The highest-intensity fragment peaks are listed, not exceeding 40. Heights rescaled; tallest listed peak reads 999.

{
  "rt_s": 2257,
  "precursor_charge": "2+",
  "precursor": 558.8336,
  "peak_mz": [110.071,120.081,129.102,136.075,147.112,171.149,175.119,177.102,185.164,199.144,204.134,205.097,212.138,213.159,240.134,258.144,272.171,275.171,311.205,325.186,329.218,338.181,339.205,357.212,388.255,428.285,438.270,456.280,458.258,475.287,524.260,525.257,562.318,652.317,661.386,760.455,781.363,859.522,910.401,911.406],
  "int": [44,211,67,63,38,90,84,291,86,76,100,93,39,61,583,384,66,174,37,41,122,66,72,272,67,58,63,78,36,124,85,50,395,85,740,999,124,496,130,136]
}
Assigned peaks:
- y1 +K, 147.112
- y2 +G, 204.134
- y3 +A, 275.171
- y4 +L, 388.255
- y5 +S, 475.287
- y6 +S, 562.318
- y7 +V, 661.386
- y8 +V, 760.455
- y9 +V, 859.522
- b3 +GSI, 258.144
- b4 +V, 357.212
- b5 +V, 456.280
- y1-H2O, 129.102
- y5-NH3, 458.258
- b3-H2O, 240.134
- b4-H2O, 339.205
- b5-H2O, 438.270
- a4, 329.218
- a5, 428.285
- internal VV-CO, 171.149
- internal IV-CO, 185.164
- internal VV, 199.144
- internal IV, 213.159
Candidate peptides:
  GSIVVVSSLAGK	99%
Modified residues: none | Calculated monoisotopic mass: 1115.6550 Da | Share of listed intensity explained: 76% | Backbone bonds with an ion: 9 of 11 | Species: Homo sapiens

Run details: Source species: Homo sapiens. Fragmentation type: HCD.